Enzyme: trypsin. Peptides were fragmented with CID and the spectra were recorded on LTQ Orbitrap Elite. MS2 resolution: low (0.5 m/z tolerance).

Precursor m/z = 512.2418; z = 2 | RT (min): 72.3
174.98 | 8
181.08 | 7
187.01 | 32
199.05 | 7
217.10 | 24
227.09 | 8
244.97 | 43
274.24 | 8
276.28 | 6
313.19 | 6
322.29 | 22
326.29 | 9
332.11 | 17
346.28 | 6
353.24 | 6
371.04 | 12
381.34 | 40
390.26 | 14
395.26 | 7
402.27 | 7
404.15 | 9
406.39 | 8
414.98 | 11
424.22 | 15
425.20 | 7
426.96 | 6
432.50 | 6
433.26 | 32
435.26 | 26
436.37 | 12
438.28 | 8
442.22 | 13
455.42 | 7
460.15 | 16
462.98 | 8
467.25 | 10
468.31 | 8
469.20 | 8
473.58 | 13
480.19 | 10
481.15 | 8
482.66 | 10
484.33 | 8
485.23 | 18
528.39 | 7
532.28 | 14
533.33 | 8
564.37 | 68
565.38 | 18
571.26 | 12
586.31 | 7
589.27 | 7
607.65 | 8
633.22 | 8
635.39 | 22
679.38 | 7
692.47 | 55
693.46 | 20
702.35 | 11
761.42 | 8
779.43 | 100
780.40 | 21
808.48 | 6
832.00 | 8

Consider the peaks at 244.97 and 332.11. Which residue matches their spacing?
The distance between the peaks is 87.14, which fits the residue mass of serine (S), 87.03.

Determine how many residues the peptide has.
Number of residues: 9.

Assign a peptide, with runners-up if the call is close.
DESGAELFR - 99%

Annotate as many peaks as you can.
ion	m/z
a_2	217.10
b_2-H2O	227.09
b_2	244.97
y_2	322.29
b_3	332.11
y_7-H2O++	381.34
y_7++	390.26
y_3	435.26
b_5-H2O	442.22
b_5	460.15
y_4	564.37
y_4 isotope	565.38
b_6-H2O	571.26
b_6	589.27
y_5	635.39
y_6	692.47
y_6 isotope	693.46
b_7	702.35
y_7-H2O	761.42
y_7	779.43
y_7 isotope	780.40

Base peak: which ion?
The ion at m/z 779.43 is y_7, corresponding to the last 7 residues (SGAELFR), charge 1+.